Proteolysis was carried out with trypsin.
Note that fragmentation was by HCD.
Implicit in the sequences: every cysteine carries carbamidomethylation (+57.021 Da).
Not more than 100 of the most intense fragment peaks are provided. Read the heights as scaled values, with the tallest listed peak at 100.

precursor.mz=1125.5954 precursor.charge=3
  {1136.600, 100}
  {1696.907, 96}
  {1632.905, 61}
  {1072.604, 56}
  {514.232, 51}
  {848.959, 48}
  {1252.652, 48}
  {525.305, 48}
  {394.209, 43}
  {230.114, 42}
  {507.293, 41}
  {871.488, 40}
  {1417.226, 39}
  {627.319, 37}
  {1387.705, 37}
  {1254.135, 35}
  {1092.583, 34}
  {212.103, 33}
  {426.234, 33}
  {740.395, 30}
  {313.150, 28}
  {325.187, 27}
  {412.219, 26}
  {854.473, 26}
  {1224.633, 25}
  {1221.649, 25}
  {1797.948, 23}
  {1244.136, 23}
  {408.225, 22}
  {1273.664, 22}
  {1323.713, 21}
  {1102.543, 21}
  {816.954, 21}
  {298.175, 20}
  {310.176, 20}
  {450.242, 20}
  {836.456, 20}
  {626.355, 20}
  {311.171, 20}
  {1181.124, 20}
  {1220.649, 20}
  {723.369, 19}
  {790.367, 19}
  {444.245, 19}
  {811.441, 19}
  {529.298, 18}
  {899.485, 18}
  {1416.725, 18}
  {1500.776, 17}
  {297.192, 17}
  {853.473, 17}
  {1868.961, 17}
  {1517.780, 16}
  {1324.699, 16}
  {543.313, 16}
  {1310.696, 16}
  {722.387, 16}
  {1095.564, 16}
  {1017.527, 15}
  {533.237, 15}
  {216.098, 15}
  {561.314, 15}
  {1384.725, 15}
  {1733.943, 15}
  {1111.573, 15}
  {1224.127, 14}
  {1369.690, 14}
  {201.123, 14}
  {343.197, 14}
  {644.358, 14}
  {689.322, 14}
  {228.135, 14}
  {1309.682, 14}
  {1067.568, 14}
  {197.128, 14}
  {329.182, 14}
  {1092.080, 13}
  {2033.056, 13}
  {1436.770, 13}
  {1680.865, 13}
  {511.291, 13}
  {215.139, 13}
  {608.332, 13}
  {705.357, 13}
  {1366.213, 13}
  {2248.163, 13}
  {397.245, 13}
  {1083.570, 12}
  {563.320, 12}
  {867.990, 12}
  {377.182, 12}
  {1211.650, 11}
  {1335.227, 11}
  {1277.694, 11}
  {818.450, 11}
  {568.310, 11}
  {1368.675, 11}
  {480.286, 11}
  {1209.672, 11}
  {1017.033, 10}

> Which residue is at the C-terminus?
Lysine, symbol K.

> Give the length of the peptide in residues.
Its length is 33 residues.

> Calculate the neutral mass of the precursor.
3373.764 Da, i.e. (m/z − 1.00728) × 3.

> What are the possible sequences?
GATITVTNIGSIGGTYATPVINHPEVAILGM[+15.9949]YK
Reliability: almost certain
Other contenders: -

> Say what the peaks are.
197.128	internal-PV
201.123	internal-TV
212.103	b3-H2O
215.139	internal-TI
216.098	internal-TN
228.135	internal-NI
230.114	b3
298.175	internal-TPV
310.176	y2
311.171	internal-TNI-H2O
325.187	b4-H2O
329.182	internal-TNI
343.197	b4
426.234	b5-H2O
444.245	b5
514.232	y4
525.305	b6-H2O
543.313	b6
561.314	internal-PVINH
563.320	y5-CH4SO
626.355	b7-H2O
627.319	y5
644.358	b7
723.369	y6-NH3
740.395	y6
811.441	y7
816.954	y15-CH4SO^2
848.959	y15^2
853.473	b9-H2O
854.473	b9-NH3
871.488	b9
899.485	y16^2
1072.604	y10-CH4SO
1095.564	y20^2
1111.573	b23-NH3^2
1136.600	y10
1220.649	y24-CH4SO^2
1224.127	y23^2
1224.633	b25-NH3^2
1244.136	y24-NH3^2
1252.652	y24^2
1273.664	y11
1309.682	b27-NH3^2
1323.713	y12-CH4SO
1366.213	y26^2
1369.690	y12-H2O
1384.725	y27-CH4SO^2
1387.705	y12
1416.725	y27^2
1417.226	y27^2 M+1
1500.776	y13
1632.905	y15-CH4SO
1696.907	y15
1797.948	y16
1868.961	y17